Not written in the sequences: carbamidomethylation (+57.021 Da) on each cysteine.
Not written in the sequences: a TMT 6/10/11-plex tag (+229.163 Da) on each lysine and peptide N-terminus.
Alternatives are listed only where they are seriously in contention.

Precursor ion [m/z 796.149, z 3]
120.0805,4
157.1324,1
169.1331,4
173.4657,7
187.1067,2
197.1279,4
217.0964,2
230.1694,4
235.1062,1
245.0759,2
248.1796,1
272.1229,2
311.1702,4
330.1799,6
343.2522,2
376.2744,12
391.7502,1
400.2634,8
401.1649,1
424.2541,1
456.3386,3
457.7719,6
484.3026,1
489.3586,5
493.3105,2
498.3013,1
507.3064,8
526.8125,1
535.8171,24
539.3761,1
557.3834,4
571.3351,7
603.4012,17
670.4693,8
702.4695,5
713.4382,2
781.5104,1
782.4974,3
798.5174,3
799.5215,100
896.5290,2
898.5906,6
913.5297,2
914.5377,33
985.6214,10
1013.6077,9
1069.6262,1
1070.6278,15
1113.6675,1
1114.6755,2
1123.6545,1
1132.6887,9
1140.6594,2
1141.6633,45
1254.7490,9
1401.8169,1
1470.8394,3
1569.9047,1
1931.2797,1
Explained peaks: y1 376.27; y2 489.36; y3 603.40; y4 702.47; y5^2 400.26; y6 898.59; y7 985.62; y7^2 493.31; y8 1132.69; b1 343.25; b2 456.34; b3 557.38; b4 670.47; b6 914.54; b7 1013.61; b8 1070.63; b9 1141.66; b10 1254.75; b11 1401.82; y5-NH3 782.50; y5-NH3^2 391.75; y8-H2O 1114.68; b3-H2O 539.38; b6-H2O 896.53; b9-H2O 1123.65; b12-H2O 1470.84; b13-H2O 1569.90; a9 1113.67; int. VP-CO 169.13; int. SV 187.11; int. VP 197.13; int. FS-H2O 217.10; int. FS 235.11; int. ED 245.08; int. DVG 272.12; int. PVN 311.17; int. EDVG 401.16; int. PVNL 424.25; imm F 120.08; tag ion 230.17
Likeliest peptide: LLTLEDVGAIFSVPVNLK
How sure: very high
Molecular formula: C106[13C]8H190N22[15N]2O30
Bond coverage: 16 of 17
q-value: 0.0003
Source protein: Putative sequence-specific DNA binding protein (CTHT_0052830, G0SDS6)
Measured neutral mass: 2385.425 Da
Order taken from the database: E5-D6

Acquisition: The sample was sourced from Thermochaetoides thermophila. The enzyme used for digestion was trypsin. Instrument used: Q Exactive Plus. Fragmentation used: HCD.